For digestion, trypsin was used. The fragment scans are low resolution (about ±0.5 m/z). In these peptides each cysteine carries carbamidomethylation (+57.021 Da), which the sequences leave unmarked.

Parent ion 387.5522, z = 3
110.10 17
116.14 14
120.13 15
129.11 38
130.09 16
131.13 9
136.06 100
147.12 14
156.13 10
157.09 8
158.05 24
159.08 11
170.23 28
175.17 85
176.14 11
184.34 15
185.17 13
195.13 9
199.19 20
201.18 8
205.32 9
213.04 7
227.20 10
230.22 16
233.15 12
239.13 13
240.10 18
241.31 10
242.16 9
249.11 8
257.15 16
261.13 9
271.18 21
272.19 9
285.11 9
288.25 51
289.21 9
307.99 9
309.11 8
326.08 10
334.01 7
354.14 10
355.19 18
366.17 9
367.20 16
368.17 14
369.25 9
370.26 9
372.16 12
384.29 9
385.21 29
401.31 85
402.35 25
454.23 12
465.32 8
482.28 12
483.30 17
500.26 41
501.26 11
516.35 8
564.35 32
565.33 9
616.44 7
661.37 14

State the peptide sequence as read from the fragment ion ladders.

Precursor m/z 387.5522 at 3+ works out to 1159.635 Da neutral mass.

y series, read from the C-terminus, starting from water plus a proton (19.018):
y1 175.17: +156.15 = R
y2 288.25: +113.08 = L/I
y3 401.31: +113.06 = L/I
y4 564.35: +163.04 = Y
y5 661.37: +97.02 = P
Spacing between the final y ion and MH+: 499.27 = a gap, left open

For the b series, read from the N-terminus and start from a proton (1.007):
b2 257.15: +256.14 = tentatively K/Q + K/Q
b3 385.21: +128.06 = K/Q
b4 500.26: +115.05 = D

Sequence with mass gaps: (256.14 Da)(K/Q)DPYLLR. Any L could be I.

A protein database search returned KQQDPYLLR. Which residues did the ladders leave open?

- KQ: calculated 256.154, observed 256.14
Calculated mass 1159.635 Da; observed 1159.635 Da.

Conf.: 0.99
Labelled peaks: 175.17 y1, 288.25 y2, 401.31 y3, 201.18 y3(2+), 564.35 y4, 661.37 y5, 257.15 b2, 129.11 b2(2+), 385.21 b3, 500.26 b4, 271.18 y2-NH3, 384.29 y3-NH3, 239.13 b2-H2O, 240.10 b2-NH3, 367.20 b3-H2O, 482.28 b4-H2O, 136.06 imm(Y), 402.35 y3 isotope, 501.26 b4 isotope, 565.33 y4 isotope